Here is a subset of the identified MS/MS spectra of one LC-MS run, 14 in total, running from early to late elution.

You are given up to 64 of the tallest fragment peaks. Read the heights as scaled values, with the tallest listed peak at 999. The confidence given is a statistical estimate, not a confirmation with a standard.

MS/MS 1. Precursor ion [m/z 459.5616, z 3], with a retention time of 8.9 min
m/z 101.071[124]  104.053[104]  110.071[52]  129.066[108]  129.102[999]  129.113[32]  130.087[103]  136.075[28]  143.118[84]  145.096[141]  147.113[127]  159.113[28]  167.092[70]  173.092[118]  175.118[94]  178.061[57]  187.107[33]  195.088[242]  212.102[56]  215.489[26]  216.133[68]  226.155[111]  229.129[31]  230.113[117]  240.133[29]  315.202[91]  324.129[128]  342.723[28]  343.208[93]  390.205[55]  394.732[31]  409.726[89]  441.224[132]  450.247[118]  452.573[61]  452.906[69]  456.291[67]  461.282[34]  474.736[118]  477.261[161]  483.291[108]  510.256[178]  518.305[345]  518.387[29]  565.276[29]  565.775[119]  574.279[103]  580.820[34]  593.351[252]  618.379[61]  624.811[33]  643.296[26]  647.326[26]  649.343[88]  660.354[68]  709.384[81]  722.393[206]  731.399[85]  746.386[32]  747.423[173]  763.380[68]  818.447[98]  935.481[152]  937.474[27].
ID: GATQAGQNMGASRK [99%]
Molecular formula: C53H93N21O20S; Calculated monoisotopic mass: 1375.6626 Da; Cleavages seen: 9 of 13; Measured neutral mass: 1375.663 Da
Ion assignments: 147.113 (y1), 461.282 (y4), 518.305 (y5), 649.343 (y6), 763.380 (y7), 474.736 (y9++), 510.256 (y10++), 574.279 (y11++), 624.811 (y12++), 129.066 (b2), 230.113 (b3), 129.102 (y1-H2O), 130.087 (y1-NH3), 565.276 (y11-H2O++), 565.775 (y11-NH3++), 212.102 (b3-H2O), 101.071 (a2), 104.053 (M immonium), 129.113 (R immonium)
Likely co-fragmented peptide: SKPKPEPEPAPAK, 3+, precursor 459.26. Ions: 216.133 (b2), 315.202 (y3), 483.291 (y5), 709.384 (y7), 935.481 (y9)

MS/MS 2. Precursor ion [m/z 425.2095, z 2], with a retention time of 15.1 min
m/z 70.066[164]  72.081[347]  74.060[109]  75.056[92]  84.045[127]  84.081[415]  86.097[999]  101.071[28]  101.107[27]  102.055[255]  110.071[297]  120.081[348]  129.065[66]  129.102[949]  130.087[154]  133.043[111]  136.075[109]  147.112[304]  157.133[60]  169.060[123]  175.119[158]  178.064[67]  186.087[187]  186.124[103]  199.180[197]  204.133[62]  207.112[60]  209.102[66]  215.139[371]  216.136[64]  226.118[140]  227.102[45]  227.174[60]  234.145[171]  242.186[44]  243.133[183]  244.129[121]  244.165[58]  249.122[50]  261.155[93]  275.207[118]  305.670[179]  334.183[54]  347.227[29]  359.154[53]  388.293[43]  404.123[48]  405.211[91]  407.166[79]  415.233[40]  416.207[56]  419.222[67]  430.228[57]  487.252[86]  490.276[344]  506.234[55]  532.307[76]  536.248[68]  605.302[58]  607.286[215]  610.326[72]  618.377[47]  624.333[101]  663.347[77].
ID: LEAMGNSK [99%]
Molecular formula: C34H60N10O13S; Calculated monoisotopic mass: 848.4062 Da; Cleavages seen: 5 of 7; Taxon: Nasonia vitripennis; Measured neutral mass: 848.404 Da
Ion assignments: 147.112 (y1), 234.145 (y2), 405.211 (y4), 536.248 (y5), 607.286 (y6), 243.133 (b2), 129.102 (y1-H2O), 130.087 (y1-NH3), 216.136 (y2-H2O), 215.139 (a2), 416.207 (prec-H2O++), 84.045 (E-H2O immonium), 84.081 (K-NH3 immonium), 86.097 (L/I immonium), 101.107 (K immonium), 102.055 (E immonium)

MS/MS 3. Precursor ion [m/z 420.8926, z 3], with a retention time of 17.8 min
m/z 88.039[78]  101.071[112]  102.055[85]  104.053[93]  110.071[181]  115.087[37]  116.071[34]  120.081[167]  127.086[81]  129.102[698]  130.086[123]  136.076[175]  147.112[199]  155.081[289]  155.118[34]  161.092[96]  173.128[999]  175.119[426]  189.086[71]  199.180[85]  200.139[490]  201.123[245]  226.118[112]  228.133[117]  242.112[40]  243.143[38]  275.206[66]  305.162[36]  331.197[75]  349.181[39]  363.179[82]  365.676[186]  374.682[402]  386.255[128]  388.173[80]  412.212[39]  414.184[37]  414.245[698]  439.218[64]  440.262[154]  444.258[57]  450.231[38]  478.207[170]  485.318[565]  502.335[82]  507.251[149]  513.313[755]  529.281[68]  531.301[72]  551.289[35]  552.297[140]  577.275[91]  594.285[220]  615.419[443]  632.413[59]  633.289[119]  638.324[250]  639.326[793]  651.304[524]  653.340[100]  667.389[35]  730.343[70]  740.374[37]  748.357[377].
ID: RGSLVPGSGTSSR [99%]
Molecular formula: C50H89N19O19; Calculated monoisotopic mass: 1259.6582 Da; Cleavages seen: 8 of 12; Measured neutral mass: 1259.656 Da
Ion assignments: 175.119 (y1), 349.181 (y3), 450.231 (y4), 507.251 (y5), 594.285 (y6), 651.304 (y7), 748.357 (y8), 374.682 (y8++), 414.245 (b4), 513.313 (b5), 667.389 (b7), 633.289 (y7-H2O), 730.343 (y8-H2O), 365.676 (y8-H2O++), 485.318 (a5), 242.112 (int PGS)

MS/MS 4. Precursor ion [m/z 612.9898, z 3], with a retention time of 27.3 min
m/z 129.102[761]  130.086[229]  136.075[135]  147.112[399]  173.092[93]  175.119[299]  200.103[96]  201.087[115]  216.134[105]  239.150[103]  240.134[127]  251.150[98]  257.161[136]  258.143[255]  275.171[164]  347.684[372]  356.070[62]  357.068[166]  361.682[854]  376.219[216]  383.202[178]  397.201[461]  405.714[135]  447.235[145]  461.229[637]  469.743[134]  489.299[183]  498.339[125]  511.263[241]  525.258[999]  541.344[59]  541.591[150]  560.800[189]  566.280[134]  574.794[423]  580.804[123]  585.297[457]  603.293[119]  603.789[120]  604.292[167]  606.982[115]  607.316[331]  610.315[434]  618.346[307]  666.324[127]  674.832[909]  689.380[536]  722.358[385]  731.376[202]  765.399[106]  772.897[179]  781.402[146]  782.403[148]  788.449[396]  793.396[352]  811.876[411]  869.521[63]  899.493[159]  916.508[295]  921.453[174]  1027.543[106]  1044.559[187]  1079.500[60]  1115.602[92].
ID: IRDAEHAQQVAELTQK [99%]
Molecular formula: C77H129N25O27; Calculated monoisotopic mass: 1835.9490 Da; Cleavages seen: 11 of 15; Measured neutral mass: 1835.948 Da
Ion assignments: 147.112 (y1), 275.171 (y2), 376.219 (y3), 489.299 (y4), 618.346 (y5), 689.380 (y6), 788.449 (y7), 916.508 (y8), 1044.559 (y9), 1115.602 (y10), 585.297 (b5), 722.358 (b6), 361.682 (b6++), 793.396 (b7), 397.201 (b7++), 921.453 (b8), 461.229 (b8++), 525.258 (b9++), 574.794 (b10++), 610.315 (b11++), 674.832 (b12++), 731.376 (b13++), 129.102 (y1-H2O), 130.086 (y1-NH3), 257.161 (y2-H2O), 258.143 (y2-NH3), 1027.543 (y9-NH3), 566.280 (b10-NH3++), 666.324 (b12-NH3++), 772.897 (b14-H2O++), 765.399 (a7), 606.982 (prec-H2O+++), 607.316 (prec-NH3+++), 173.092 (int AE-CO), 200.103 (int AQ), 201.087 (int AE)

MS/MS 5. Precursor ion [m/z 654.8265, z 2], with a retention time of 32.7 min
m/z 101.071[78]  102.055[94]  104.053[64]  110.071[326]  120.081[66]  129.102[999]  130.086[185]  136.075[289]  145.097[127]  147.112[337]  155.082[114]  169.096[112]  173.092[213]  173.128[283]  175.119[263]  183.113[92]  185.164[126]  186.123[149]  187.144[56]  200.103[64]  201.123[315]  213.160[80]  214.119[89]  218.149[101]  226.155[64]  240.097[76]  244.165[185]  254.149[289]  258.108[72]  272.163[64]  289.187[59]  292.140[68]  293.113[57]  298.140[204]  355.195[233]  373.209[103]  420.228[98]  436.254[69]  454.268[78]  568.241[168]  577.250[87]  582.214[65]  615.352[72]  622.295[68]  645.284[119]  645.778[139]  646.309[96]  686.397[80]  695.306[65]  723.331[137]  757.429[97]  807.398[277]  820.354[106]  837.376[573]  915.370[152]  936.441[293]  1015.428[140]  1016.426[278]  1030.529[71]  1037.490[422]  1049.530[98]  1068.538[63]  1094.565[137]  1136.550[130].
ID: ATVTVNTSDMAAK [99%]
Molecular formula: C53H93N15O21S; Calculated monoisotopic mass: 1307.6391 Da; Cleavages seen: 10 of 12; Measured neutral mass: 1307.638 Da
Ion assignments: 147.112 (y1), 218.149 (y2), 289.187 (y3), 420.228 (y4), 622.295 (y6), 723.331 (y7), 837.376 (y8), 936.441 (y9), 1037.490 (y10), 1136.550 (y11), 173.092 (b2), 272.163 (b3), 373.209 (b4), 129.102 (y1-H2O), 130.086 (y1-NH3), 201.123 (y2-NH3), 820.354 (y8-NH3), 155.082 (b2-H2O), 254.149 (b3-H2O), 355.195 (b4-H2O), 454.268 (b5-H2O), 145.097 (a2), 244.165 (a3), 646.309 (prec-NH3++), 186.123 (int VN-CO), 214.119 (int VN), 104.053 (M immonium)

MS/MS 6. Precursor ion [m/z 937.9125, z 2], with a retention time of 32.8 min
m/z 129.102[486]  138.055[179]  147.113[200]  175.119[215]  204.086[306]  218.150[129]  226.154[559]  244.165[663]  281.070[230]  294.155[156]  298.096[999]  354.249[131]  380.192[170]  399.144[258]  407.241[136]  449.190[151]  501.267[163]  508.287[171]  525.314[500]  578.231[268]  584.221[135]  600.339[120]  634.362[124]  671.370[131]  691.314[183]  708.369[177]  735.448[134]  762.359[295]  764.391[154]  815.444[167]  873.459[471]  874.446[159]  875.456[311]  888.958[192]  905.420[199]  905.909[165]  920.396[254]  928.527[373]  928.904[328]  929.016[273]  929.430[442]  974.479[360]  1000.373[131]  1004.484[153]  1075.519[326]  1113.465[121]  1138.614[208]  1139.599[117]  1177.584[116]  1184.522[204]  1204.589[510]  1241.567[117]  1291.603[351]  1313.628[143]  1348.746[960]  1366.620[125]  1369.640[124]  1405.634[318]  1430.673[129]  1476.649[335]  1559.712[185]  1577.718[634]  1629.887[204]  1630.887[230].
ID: C(cam)HTANSEAELAIENC(cam)R [99%]
Molecular formula: C73H119N25O29S2; Calculated monoisotopic mass: 1873.8047 Da; Cleavages seen: 12 of 15; Taxon: Nasonia vitripennis; Measured neutral mass: 1873.810 Da
Ion assignments: 175.119 (y1), 449.190 (y3), 578.231 (y4), 691.314 (y5), 762.359 (y6), 875.456 (y7), 1004.484 (y8), 1075.519 (y9), 1291.603 (y11), 1405.634 (y12), 1476.649 (y13), 1577.718 (y14), 298.096 (b2), 399.144 (b3), 584.221 (b5), 1000.373 (b9), 1113.465 (b10), 1184.522 (b11), 1559.712 (y14-H2O), 928.904 (prec-H2O++)
Likely co-fragmented peptide: NGPKKPLPDNVIVQEPK, 2+, precursor 937.03. Ions: 147.113 (y1), 244.165 (y2), 501.267 (y4), 525.314 (b5), 735.448 (b7), 1138.614 (y10), 1348.746 (y12), 1629.887 (b15)

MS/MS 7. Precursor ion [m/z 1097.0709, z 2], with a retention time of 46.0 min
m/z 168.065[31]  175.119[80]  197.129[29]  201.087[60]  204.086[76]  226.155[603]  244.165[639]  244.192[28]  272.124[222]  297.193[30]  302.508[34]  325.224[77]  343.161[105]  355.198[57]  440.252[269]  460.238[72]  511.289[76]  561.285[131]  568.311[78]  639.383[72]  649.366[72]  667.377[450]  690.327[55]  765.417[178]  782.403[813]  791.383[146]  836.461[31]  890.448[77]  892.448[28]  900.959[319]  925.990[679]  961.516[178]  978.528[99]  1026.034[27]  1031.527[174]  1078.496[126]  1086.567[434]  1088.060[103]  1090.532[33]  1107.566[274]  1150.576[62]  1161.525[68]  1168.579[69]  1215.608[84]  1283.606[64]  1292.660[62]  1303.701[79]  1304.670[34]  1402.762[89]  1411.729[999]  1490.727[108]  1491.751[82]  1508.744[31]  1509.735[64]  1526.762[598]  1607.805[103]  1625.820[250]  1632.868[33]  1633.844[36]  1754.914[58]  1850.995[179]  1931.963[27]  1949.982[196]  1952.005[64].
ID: AAEAPKVDPVEPVVTETSEPK [99%]
Molecular formula: C96H157N23O35; Calculated monoisotopic mass: 2192.1212 Da; Cleavages seen: 14 of 20; Taxon: Nasonia vitripennis; Measured neutral mass: 2192.127 Da
Ion assignments: 244.165 (y2), 460.238 (y4), 561.285 (y5), 690.327 (y6), 791.383 (y7), 890.448 (y8), 1086.567 (y10), 1215.608 (y11), 1411.729 (y13), 1526.762 (y14), 1625.820 (y15), 1850.995 (y17), 925.990 (y17++), 961.516 (y18++), 1026.034 (y19++), 272.124 (b3), 343.161 (b4), 568.311 (b6), 667.377 (b7), 782.403 (b8), 978.528 (b10), 1107.566 (b11), 1303.701 (b13), 1402.762 (b14), 1632.868 (b16), 1949.982 (b19), 226.155 (y2-H2O), 355.198 (y3-H2O), 1508.744 (y14-H2O), 1509.735 (y14-NH3), 1607.805 (y15-H2O), 649.366 (b7-H2O), 1090.532 (b11-NH3), 1931.963 (b19-H2O), 639.383 (a7), 1088.060 (prec-H2O++), 197.129 (int PV), 201.087 (int AE), 297.193 (int APK), 325.224 (int PKV), 440.252 (int PKVD)

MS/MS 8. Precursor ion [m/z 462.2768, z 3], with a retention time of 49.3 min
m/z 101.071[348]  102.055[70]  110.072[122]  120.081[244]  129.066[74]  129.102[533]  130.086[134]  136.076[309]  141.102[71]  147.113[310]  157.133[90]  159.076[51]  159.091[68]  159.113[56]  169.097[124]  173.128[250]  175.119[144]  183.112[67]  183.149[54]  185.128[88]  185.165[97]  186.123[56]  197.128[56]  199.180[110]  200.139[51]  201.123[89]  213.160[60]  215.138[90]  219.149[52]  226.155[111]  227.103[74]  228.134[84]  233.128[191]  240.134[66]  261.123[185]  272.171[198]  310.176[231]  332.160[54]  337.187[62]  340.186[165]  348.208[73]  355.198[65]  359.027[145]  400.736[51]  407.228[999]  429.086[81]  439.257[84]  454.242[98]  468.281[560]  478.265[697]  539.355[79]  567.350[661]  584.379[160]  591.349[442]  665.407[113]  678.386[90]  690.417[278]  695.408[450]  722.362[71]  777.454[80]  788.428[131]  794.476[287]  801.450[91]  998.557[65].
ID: KPEIVQVIAPYK [99%]
Molecular formula: C66H109N15O17; Calculated monoisotopic mass: 1383.8126 Da; Cleavages seen: 10 of 11; Measured neutral mass: 1383.809 Da
Ion assignments: 147.113 (y1), 310.176 (y2), 407.228 (y3), 478.265 (y4), 591.349 (y5), 690.417 (y6), 226.155 (b2), 355.198 (b3), 468.281 (b4), 567.350 (b5), 695.408 (b6), 348.208 (b6++), 794.476 (b7), 129.102 (y1-H2O), 130.086 (y1-NH3), 801.450 (y7-NH3), 337.187 (b3-H2O), 169.097 (b3-H2O++), 678.386 (b6-NH3), 777.454 (b7-NH3), 539.355 (a5), 157.133 (int IA-CO), 185.128 (int IA), 185.165 (int IV-CO), 200.139 (int VQ-CO), 213.160 (int IV), 227.103 (int PE), 228.134 (int VQ), 233.128 (int PY-CO), 261.123 (int PY), 332.160 (int APY), 340.186 (int PEI), 439.257 (int PEIV), 101.071 (Q immonium), 102.055 (E immonium), 136.076 (Y immonium)

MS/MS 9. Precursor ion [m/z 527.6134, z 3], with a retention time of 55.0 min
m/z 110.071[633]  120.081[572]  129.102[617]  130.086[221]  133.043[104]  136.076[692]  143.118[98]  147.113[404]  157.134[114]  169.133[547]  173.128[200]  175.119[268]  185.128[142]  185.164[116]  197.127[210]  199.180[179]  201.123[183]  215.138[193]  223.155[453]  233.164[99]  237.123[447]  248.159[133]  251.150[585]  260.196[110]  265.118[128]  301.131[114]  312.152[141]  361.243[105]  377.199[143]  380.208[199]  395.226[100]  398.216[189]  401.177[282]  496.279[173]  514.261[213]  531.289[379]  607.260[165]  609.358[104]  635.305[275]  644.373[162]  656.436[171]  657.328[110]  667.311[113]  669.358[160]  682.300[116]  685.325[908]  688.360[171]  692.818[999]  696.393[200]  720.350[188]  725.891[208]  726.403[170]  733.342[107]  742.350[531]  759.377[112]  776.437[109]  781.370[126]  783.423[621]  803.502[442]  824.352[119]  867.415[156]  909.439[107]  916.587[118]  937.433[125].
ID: REDINGISSLTFTK [99%]
Molecular formula: C68H113N19O24; Calculated monoisotopic mass: 1579.8206 Da; Cleavages seen: 10 of 13; Measured neutral mass: 1579.818 Da
Ion assignments: 147.113 (y1), 248.159 (y2), 395.226 (y3), 496.279 (y4), 609.358 (y5), 696.393 (y6), 783.423 (y7), 401.177 (b3), 514.261 (b4), 685.325 (b6), 129.102 (y1-H2O), 130.086 (y1-NH3), 667.311 (b6-H2O), 657.328 (a6), 120.081 (F immonium)
Likely co-fragmented peptide: RC(cam)LYAC(cam)LLTASPR, 3+, precursor 527.61. Ions: 175.119 (y1), 531.289 (y5), 644.373 (y6), 824.352 (b6), 937.433 (b7)

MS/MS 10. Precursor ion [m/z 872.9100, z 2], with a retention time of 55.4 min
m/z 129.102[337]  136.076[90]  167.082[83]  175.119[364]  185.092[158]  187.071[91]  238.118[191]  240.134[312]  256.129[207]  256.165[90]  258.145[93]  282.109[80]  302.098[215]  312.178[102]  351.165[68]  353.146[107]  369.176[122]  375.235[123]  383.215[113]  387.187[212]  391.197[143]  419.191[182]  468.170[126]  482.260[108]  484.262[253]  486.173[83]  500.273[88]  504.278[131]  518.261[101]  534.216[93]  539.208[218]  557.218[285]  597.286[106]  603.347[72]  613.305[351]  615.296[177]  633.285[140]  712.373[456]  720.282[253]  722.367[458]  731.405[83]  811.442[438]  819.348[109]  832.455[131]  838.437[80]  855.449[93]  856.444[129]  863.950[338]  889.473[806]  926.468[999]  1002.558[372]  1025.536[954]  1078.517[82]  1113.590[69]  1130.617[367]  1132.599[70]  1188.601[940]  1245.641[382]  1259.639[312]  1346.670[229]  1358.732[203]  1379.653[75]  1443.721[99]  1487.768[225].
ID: ADDPSAYVDVVETAHR [99%]
Molecular formula: C74H113N21O28; Calculated monoisotopic mass: 1743.8064 Da; Cleavages seen: 14 of 15; Taxon: Nasonia vitripennis; Measured neutral mass: 1743.805 Da
Ion assignments: 175.119 (y1), 312.178 (y2), 383.215 (y3), 484.262 (y4), 613.305 (y5), 712.373 (y6), 811.442 (y7), 926.468 (y8), 1025.536 (y9), 1188.601 (y10), 1259.639 (y11), 1346.670 (y12), 1443.721 (y13), 722.367 (y13++), 187.071 (b2), 302.098 (b3), 557.218 (b6), 720.282 (b7), 819.348 (b8), 468.170 (b5-H2O), 539.208 (b6-H2O), 167.082 (int PS-H2O), 185.092 (int PS), 238.118 (int PSA-H2O), 256.129 (int PSA), 419.191 (int PSAY), 518.261 (int PSAYV), 633.285 (int PSAYVD), 136.076 (Y immonium)
Likely co-fragmented peptide: EKELDQLGTQVESLR, 2+, precursor 872.96. Ions: 258.145 (b2), 375.235 (y3), 387.187 (b3), 500.273 (b4), 504.278 (y4), 603.347 (y5), 615.296 (b5), 731.405 (y6), 832.455 (y7), 856.444 (b7), 889.473 (y8), 1002.558 (y9), 1130.617 (y10), 1245.641 (y11), 1358.732 (y12), 1487.768 (y13)

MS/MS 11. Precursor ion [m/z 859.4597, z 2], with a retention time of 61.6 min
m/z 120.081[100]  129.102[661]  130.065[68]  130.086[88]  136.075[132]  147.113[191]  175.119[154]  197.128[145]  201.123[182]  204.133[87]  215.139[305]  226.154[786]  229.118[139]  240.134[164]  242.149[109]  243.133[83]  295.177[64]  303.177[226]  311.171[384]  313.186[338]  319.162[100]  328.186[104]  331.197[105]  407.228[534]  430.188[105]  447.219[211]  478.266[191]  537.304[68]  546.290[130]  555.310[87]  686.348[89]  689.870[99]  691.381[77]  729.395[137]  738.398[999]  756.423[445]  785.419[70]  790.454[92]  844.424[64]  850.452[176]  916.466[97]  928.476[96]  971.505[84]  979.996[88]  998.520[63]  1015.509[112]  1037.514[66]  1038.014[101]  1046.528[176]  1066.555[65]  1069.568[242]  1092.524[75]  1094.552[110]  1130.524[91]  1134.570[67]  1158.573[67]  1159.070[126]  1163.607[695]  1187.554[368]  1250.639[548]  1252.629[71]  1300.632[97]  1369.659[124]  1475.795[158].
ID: EIPKSPFEVNVAPYK [99%]
Molecular formula: C81H124N18O23; Calculated monoisotopic mass: 1716.9087 Da; Cleavages seen: 10 of 14; Measured neutral mass: 1716.905 Da
Ion assignments: 147.113 (y1), 407.228 (y3), 478.266 (y4), 691.381 (y6), 1066.555 (y9), 1163.607 (y10), 1250.639 (y11), 689.870 (y12++), 1475.795 (y13), 738.398 (y13++), 243.133 (b2), 555.310 (b5), 928.476 (b8), 129.102 (y1-H2O), 130.086 (y1-NH3), 729.395 (y13-H2O++), 537.304 (b5-H2O), 215.139 (a2), 850.452 (prec-H2O++), 201.123 (int EV-CO), 226.154 (int PK), 229.118 (int EV), 295.177 (int PKS-H2O), 313.186 (int PKS), 686.348 (int PKSPFE), 120.081 (F immonium), 136.075 (Y immonium)

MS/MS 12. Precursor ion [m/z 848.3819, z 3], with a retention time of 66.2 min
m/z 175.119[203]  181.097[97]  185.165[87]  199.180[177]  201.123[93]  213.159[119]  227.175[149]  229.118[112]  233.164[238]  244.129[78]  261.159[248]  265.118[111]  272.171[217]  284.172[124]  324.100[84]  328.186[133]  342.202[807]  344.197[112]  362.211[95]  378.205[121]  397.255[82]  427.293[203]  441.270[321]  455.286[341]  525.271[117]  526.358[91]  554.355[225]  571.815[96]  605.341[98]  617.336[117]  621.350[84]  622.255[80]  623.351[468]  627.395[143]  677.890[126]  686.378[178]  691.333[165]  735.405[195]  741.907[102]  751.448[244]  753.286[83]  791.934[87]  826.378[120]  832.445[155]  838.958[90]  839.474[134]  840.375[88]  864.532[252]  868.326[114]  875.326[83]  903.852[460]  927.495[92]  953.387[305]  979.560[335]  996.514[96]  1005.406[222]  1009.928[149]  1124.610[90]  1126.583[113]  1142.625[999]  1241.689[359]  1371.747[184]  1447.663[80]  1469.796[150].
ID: IFTYLVGGDDSQELHDMSC(cam)NNK [90%]
Molecular formula: C107H163N29O39S2; Calculated monoisotopic mass: 2542.1104 Da; Cleavages seen: 7 of 21; Measured neutral mass: 2542.124 Da
Ion assignments: 622.255 (y5), 868.326 (y7), 903.852 (y16++), 953.387 (y17++), 1009.928 (y18++), 261.159 (b2), 362.211 (b3), 525.271 (b4), 244.129 (y2-NH3), 344.197 (b3-H2O), 233.164 (a2)

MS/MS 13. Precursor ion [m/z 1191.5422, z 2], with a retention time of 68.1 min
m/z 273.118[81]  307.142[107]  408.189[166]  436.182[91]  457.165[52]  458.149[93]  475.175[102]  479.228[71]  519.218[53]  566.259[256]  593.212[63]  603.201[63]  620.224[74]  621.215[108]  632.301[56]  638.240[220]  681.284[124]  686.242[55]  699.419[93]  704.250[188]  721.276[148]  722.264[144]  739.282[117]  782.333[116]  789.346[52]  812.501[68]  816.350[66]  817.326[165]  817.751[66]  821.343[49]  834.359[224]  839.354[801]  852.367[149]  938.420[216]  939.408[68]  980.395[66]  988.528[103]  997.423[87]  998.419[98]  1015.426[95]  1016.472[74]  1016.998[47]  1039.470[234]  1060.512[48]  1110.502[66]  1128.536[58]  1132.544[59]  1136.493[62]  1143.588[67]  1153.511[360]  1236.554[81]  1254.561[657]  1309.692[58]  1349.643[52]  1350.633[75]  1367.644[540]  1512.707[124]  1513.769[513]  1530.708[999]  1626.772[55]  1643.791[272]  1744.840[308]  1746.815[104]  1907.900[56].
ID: SDTGNYTIYLTNTVGTDSATC(cam)K [99%]
Molecular formula: C99H156N26O40S; Calculated monoisotopic mass: 2381.0693 Da; Cleavages seen: 16 of 21; Measured neutral mass: 2381.070 Da
Ion assignments: 307.142 (y2), 408.189 (y3), 479.228 (y4), 566.259 (y5), 681.284 (y6), 782.333 (y7), 839.354 (y8), 938.420 (y9), 1039.470 (y10), 1153.511 (y11), 1254.561 (y12), 1367.644 (y13), 1530.708 (y14), 1643.791 (y15), 1744.840 (y16), 1907.900 (y17), 475.175 (b5), 638.240 (b6), 739.282 (b7), 852.367 (b8), 1015.426 (b9), 821.343 (y8-H2O), 1136.493 (y11-NH3), 1236.554 (y12-H2O), 1349.643 (y13-H2O), 1512.707 (y14-H2O), 1626.772 (y15-NH3), 457.165 (b5-H2O), 458.149 (b5-NH3), 620.224 (b6-H2O), 621.215 (b6-NH3), 721.276 (b7-H2O), 722.264 (b7-NH3), 834.359 (b8-H2O), 997.423 (b9-H2O), 1110.502 (b10-H2O), 273.118 (int TGN), 436.182 (int TGNY), 998.419 (b9-H2O iso1)

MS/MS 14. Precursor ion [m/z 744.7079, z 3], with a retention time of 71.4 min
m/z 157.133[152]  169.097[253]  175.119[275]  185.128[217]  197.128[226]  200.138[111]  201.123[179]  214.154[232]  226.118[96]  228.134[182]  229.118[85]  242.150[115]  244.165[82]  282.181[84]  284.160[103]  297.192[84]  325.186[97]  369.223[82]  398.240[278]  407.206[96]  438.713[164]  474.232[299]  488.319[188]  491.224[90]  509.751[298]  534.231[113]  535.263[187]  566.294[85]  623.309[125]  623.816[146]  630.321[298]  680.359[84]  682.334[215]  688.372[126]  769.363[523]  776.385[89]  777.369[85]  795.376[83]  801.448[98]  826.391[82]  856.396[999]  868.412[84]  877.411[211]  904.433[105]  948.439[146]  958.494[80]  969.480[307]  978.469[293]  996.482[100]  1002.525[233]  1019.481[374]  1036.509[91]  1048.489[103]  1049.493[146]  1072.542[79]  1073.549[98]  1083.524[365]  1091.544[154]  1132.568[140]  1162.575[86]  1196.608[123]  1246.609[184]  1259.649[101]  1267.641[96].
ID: QLEASVHEAALNLSSFQMTR [99%]
Molecular formula: C95H154N28O32S; Calculated monoisotopic mass: 2231.1005 Da; Cleavages seen: 11 of 19; Taxon: Nasonia vitripennis; Measured neutral mass: 2231.102 Da
Ion assignments: 175.119 (y1), 407.206 (y3), 535.263 (y4), 682.334 (y5), 769.363 (y6), 856.396 (y7), 969.480 (y8), 1083.524 (y9), 1196.608 (y10), 1267.641 (y11), 242.150 (b2), 1036.509 (b10), 877.411 (b8-NH3), 438.713 (b8-H2O++), 948.439 (b9-NH3), 474.232 (b9-H2O++), 1019.481 (b10-NH3), 509.751 (b10-H2O++), 1132.568 (b11-NH3), 566.294 (b11-H2O++), 1246.609 (b12-NH3), 623.309 (b12-H2O++), 214.154 (a2), 157.133 (int AL-CO), 185.128 (int AL), 200.138 (int LN-CO), 201.123 (int LS), 228.134 (int LN), 623.816 (b12-H2O++ iso1)

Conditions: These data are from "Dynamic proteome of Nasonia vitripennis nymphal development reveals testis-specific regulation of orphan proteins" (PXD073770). Source organism: Nasonia vitripennis. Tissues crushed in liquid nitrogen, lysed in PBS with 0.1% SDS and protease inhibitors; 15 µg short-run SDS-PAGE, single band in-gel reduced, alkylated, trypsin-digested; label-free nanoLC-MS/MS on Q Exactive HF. The protease here was trypsin. The experiment used Q Exactive HF as its mass spectrometer.